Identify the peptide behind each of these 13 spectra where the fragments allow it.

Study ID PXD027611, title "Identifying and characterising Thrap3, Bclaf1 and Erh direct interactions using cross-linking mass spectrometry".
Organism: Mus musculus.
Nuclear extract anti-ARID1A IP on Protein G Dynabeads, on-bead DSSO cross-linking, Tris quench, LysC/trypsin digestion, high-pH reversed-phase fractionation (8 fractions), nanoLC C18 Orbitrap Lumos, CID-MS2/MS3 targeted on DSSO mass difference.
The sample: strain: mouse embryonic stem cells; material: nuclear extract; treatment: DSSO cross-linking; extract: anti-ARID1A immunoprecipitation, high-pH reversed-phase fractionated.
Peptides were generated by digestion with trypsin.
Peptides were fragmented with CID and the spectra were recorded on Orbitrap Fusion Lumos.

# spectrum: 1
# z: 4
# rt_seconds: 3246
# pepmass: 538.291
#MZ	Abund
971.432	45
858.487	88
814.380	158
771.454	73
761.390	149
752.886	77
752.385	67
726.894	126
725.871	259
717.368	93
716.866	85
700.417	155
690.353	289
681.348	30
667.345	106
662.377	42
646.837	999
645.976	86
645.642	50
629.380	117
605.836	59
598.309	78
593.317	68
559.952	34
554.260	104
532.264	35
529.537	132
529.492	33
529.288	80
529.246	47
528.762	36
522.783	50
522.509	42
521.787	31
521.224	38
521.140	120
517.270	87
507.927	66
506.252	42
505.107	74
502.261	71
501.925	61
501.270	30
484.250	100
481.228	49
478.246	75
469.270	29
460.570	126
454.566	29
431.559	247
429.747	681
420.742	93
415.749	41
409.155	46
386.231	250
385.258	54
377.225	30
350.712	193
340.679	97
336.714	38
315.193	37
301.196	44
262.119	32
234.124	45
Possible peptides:
  SR(me2)LPFAASPSSVIESPSHPR (confidence 40%)
  anything else (confidence 60%)
Peak annotations: 593.32 y5 | 340.68 y6^2 | 598.31 y11^2 | 646.84 y12^2 | 431.56 y12^3 | 690.35 y13^2 | 460.57 y13^3 | 725.87 y14^2 | 484.25 y14^3 | 761.39 y15^2 | 507.93 y15^3 | 385.26 b3 | 629.38 b5 | 315.19 b5^2 | 700.42 b6 | 350.71 b6^2 | 771.45 b7 | 386.23 b7^2 | 858.49 b8 | 429.75 b8^2 | 521.79 b10^2 | 681.35 y13-H2O^2 | 716.87 y14-H2O^2 | 752.39 y15-H2O^2 | 377.23 b7-H2O^2 | 420.74 b8-H2O^2 | 469.27 b9-H2O^2 | 605.84 b12-H2O^2 | 662.38 b13-H2O^2 | 726.89 b14-H2O^2 | 717.37 y14-H2O^2 13C | 752.89 y15-H2O^2 13C

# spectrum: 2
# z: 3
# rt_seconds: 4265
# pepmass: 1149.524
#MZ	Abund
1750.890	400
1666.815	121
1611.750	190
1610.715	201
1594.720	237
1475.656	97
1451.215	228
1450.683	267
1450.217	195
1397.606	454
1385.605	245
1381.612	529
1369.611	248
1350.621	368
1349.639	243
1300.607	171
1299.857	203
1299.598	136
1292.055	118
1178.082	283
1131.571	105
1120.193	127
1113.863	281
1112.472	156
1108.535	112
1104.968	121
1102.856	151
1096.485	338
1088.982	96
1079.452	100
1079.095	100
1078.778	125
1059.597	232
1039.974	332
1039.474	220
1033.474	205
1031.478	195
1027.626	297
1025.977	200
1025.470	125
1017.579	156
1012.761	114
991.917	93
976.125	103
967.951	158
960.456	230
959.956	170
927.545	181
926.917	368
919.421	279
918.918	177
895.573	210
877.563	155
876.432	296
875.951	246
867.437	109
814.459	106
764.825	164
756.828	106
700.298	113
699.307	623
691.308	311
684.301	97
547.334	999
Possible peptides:
  TEPGIGPEGNMGTGAPQPNLM(ox)PSTPDSGMYSPSR (confidence 30%)
  anything else (confidence 70%)
Peak annotations: 1096.49 y10 | 1381.61 y13 | 691.31 y13^2 | 764.83 y14^2 | 926.92 y17^2 | 1039.47 y19^2 | 1369.61 b15 | 1594.72 b17 | 1079.45 y10-NH3 | 1039.97 y19^2 13C

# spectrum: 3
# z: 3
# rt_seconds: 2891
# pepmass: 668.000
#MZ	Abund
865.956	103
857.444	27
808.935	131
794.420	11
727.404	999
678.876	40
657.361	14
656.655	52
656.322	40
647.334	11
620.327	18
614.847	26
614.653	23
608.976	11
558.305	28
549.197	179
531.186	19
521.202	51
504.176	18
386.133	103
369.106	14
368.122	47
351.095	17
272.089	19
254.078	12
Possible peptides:
  (fo)-DQNYPGAIAIHHPNVAEK (confidence 35%)
  anything else (confidence 65%)
Peak annotations: 657.36 y6 | 794.42 y7 | 558.31 y10^2 | 614.85 y11^2 | 678.88 y13^2 | 727.40 y14^2 | 808.94 y15^2 | 865.96 y16^2 | 620.33 y17^3 | 272.09 b2 | 386.13 b3 | 549.20 b4 | 857.44 y16-NH3^2 | 254.08 b2-H2O | 368.12 b3-H2O | 369.11 b3-NH3 | 531.19 b4-H2O | 521.20 a4

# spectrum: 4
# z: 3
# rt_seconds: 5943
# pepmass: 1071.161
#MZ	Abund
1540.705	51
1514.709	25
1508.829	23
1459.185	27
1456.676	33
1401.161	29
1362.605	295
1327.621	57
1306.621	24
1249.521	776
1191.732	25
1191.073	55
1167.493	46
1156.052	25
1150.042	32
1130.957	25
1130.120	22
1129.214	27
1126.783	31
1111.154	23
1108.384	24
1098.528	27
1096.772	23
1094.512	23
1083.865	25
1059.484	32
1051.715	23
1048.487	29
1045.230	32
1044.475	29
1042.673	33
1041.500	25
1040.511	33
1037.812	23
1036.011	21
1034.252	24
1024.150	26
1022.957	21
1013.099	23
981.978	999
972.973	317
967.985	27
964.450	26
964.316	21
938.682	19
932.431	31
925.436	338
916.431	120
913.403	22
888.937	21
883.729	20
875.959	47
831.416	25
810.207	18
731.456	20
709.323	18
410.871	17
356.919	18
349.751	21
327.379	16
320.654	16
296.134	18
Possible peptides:
  SVDPGEDNVTEQTNHIIIPSYASWFDYN (confidence 60%)
  anything else (confidence 40%)
Peak annotations: 1249.52 y10 | 1362.61 y11 | 1150.04 y19^2 | 925.44 b17^2 | 981.98 b18^2 | 1191.07 b22^2 | 1327.62 b24^2 | 1401.16 b25^2 | 916.43 b17-H2O^2 | 972.97 b18-H2O^2

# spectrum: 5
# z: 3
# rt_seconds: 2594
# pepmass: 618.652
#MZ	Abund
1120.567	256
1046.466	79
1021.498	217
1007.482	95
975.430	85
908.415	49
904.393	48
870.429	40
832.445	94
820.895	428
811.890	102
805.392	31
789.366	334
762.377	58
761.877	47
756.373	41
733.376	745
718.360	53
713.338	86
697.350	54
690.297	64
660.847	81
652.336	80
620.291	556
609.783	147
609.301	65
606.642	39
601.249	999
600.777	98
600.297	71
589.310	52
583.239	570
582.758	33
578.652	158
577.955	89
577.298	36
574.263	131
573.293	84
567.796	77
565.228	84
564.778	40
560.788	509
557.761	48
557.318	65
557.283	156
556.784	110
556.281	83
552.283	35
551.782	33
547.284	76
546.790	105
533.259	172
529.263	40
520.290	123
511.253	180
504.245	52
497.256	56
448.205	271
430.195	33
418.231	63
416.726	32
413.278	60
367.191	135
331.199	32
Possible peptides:
  IVEQGHEDLVLSDSSPK isolated at M+1 (confidence 99%)
Peak annotations: 331.20 y3 | 418.23 y4 | 533.26 y5 | 620.29 y6 | 733.38 y7 | 367.19 y7^2 | 832.45 y8 | 416.73 y8^2 | 756.37 y14^2 | 820.90 y15^2 | 870.43 y16^2 | 908.42 b8 | 1021.50 b9 | 511.25 b9^2 | 1120.57 b10 | 560.79 b10^2 | 660.85 b12^2 | 718.36 b13^2 | 761.88 b14^2 | 805.39 b15^2 | 811.89 y15-H2O^2 | 551.78 b10-H2O^2 | 652.34 b12-NH3^2 | 413.28 internal LVLS | 552.28 b10-H2O^2 13C | 762.38 b14^2 13C

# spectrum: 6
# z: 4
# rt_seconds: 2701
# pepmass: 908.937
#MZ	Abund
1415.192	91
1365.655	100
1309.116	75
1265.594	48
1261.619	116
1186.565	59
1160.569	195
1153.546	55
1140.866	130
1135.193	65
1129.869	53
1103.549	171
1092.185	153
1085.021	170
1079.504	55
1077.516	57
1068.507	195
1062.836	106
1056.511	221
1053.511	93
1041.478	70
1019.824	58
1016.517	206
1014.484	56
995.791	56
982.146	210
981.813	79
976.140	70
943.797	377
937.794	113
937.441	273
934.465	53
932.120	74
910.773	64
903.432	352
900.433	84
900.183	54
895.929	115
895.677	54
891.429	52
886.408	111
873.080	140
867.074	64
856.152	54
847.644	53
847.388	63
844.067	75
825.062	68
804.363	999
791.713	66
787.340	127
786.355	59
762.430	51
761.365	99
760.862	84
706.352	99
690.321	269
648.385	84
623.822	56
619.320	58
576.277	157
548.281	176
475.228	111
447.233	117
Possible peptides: unidentified

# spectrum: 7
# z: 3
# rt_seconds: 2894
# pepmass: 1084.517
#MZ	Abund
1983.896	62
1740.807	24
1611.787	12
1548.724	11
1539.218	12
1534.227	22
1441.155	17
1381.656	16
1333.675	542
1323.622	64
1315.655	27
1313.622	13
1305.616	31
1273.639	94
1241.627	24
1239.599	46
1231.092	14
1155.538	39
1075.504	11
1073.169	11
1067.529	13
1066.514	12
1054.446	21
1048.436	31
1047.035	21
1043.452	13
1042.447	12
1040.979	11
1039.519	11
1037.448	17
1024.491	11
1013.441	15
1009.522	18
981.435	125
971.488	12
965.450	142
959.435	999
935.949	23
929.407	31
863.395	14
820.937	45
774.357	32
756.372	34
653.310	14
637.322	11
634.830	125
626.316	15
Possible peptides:
  (fo)-RPQYSNPPVQGEVMEGADNQGAGEQGRPVR (confidence 35%)
  anything else (confidence 65%)
Peak annotations: 634.83 y12^2 | 756.37 y15^2 | 935.95 y18^2 | 1239.60 y24^2 | 1534.23 y29^2 | 774.36 b6 | 1067.53 b9 | 1381.66 b12 | 1740.81 b15 | 1983.90 b18 | 1441.16 b27^2 | 1539.22 b29^2 | 1009.52 y10-NH3 | 626.32 y12-NH3^2 | 1231.09 y24-NH3^2

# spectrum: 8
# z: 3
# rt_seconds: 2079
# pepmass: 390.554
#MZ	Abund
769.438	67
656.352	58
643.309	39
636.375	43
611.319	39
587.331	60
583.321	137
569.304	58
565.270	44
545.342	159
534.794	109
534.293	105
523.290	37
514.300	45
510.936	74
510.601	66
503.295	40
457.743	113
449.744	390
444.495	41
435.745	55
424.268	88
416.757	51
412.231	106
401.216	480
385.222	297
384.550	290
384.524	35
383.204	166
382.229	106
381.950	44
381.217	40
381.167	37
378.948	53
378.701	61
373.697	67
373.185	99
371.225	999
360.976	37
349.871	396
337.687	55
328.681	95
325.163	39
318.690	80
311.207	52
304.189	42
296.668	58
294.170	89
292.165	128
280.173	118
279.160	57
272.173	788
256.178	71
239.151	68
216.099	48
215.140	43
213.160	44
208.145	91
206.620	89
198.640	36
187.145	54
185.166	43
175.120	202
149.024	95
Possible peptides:
  VRPAYS(-h2o)LEPR (confidence 90%)
Peak annotations: 175.12 y1 | 272.17 y2 | 401.22 y3 | 514.30 y4 | 583.32 y5 | 292.17 y5^2 | 373.70 y6^2 | 457.74 y8^2 | 256.18 b2 | 424.27 b4 | 587.33 b5 | 294.17 b5^2 | 656.35 b6 | 328.68 b6^2 | 769.44 b7 | 385.22 b7^2 | 449.74 b8^2 | 383.20 y3-H2O | 239.15 b2-NH3 | 384.55 precursor-H2O^3 | 643.31 internal PAYS(-h2o)LE

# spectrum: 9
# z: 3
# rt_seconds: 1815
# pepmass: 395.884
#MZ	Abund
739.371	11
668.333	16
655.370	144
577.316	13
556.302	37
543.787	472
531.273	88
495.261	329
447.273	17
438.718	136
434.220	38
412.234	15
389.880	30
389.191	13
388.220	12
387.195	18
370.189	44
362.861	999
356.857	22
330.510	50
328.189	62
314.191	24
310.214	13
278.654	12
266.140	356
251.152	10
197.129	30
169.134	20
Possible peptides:
  VPLHAHPAGMR (confidence 99%)
Peak annotations: 434.22 y4 | 531.27 y5 | 266.14 y5^2 | 668.33 y6 | 739.37 y7 | 370.19 y7^2 | 438.72 y8^2 | 495.26 y9^2 | 330.51 y9^3 | 543.79 y10^2 | 362.86 y10^3 | 197.13 b2 | 310.21 b3 | 447.27 b4 | 655.37 b6 | 328.19 b6^2 | 412.23 b8^2 | 169.13 a2 | 389.88 precursor-H2O^3 | 251.15 internal LH | 556.30 internal PLHAH

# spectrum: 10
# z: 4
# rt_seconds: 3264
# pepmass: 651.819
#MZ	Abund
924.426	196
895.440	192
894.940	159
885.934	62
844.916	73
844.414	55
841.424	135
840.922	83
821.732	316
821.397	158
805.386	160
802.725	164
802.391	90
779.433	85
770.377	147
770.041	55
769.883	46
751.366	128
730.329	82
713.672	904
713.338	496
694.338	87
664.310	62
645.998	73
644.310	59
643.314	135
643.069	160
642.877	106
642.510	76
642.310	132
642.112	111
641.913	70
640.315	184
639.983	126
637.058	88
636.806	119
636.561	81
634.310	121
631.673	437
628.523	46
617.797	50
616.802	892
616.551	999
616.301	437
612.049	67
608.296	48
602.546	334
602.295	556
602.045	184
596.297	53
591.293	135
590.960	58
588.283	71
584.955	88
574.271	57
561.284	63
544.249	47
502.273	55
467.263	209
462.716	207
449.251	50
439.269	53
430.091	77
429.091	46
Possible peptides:
  AAGPGLGSVAM(ox)GPR(me)QHYPYGGPYDR (confidence 30%)
  anything else (confidence 70%)
Peak annotations: 664.31 y6 | 924.43 y8 | 462.72 y8^2 | 544.25 y9^2 | 713.34 y19^3 | 770.04 y21^3 | 802.39 y22^3 | 602.05 y22^4 | 821.40 y23^3 | 616.30 y23^4 | 467.26 b6 | 840.92 b17^2 | 449.25 b6-H2O | 439.27 a6 | 616.55 y23^4 13C | 616.80 y23^4 13C2 | 713.67 y19^3 13C | 770.38 y21^3 13C | 802.73 y22^3 13C | 821.73 y23^3 13C | 841.42 b17^2 13C

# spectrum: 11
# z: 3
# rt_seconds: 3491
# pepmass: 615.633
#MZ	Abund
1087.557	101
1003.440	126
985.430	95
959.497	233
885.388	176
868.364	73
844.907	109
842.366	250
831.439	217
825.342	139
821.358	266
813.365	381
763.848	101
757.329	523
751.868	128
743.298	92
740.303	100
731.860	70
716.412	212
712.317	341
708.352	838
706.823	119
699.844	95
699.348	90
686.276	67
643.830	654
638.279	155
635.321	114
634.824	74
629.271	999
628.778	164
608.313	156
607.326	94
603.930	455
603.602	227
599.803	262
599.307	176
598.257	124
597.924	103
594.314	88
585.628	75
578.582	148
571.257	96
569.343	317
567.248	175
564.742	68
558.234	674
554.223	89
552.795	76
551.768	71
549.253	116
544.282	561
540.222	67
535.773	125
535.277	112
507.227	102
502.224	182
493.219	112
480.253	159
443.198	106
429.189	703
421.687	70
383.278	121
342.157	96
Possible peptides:
  RLIGEFDQQQAESWH isolated at M+1 (confidence 99%)
Peak annotations: 342.16 y2 | 429.19 y3 | 558.23 y4 | 629.27 y5 | 757.33 y6 | 885.39 y7 | 443.20 y7^2 | 507.23 y8^2 | 564.74 y9^2 | 638.28 y10^2 | 383.28 b3 | 569.34 b5 | 716.41 b6 | 831.44 b7 | 959.50 b8 | 480.25 b8^2 | 1087.56 b9 | 544.28 b9^2 | 608.31 b10^2 | 643.83 b11^2 | 708.35 b12^2 | 751.87 b13^2 | 844.91 b14^2 | 540.22 y4-H2O | 740.30 y6-NH3 | 868.36 y7-NH3 | 535.28 b9-H2O^2 | 535.77 b9-NH3^2 | 599.31 b10-H2O^2 | 599.80 b10-NH3^2 | 634.82 b11-H2O^2 | 635.32 b11-NH3^2 | 699.35 b12-H2O^2 | 699.84 b12-NH3^2

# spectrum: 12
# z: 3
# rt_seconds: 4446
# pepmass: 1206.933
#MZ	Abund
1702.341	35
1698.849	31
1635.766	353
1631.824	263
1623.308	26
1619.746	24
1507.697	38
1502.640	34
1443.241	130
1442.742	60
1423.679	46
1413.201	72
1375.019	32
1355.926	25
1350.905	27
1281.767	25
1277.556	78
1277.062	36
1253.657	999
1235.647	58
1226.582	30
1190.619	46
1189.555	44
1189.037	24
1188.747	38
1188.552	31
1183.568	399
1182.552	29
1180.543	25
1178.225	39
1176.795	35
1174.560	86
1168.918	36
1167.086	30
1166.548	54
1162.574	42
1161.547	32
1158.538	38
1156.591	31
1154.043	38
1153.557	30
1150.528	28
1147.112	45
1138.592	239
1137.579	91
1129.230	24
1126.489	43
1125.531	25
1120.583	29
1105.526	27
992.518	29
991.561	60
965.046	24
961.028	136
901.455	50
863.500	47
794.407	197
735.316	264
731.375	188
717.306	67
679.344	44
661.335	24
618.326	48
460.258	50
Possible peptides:
  TAPNGMYPPPPQQQQPPPPADGVPPPPAPGPPASATP (confidence 60%)
  anything else (confidence 40%)
Peak annotations: 794.41 y9 | 1253.66 y14 | 735.32 b7 | 1507.70 b14 | 1635.77 b15 | 679.34 y8-H2O | 1138.59 y13-H2O | 1235.65 y14-H2O | 717.31 b7-H2O | 1105.53 b11-H2O | 460.26 internal PPPPA

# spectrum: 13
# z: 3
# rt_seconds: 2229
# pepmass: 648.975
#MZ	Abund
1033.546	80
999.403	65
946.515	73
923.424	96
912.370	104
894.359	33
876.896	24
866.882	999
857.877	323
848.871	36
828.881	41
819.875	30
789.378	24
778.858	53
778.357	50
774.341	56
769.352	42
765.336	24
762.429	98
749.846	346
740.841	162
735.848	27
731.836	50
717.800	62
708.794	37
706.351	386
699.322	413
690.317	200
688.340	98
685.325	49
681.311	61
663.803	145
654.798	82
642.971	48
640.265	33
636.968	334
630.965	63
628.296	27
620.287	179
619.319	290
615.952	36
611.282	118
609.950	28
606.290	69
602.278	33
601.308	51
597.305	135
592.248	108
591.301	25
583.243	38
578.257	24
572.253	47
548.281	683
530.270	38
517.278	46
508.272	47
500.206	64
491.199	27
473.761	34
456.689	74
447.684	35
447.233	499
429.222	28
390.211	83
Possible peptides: no peptide assigned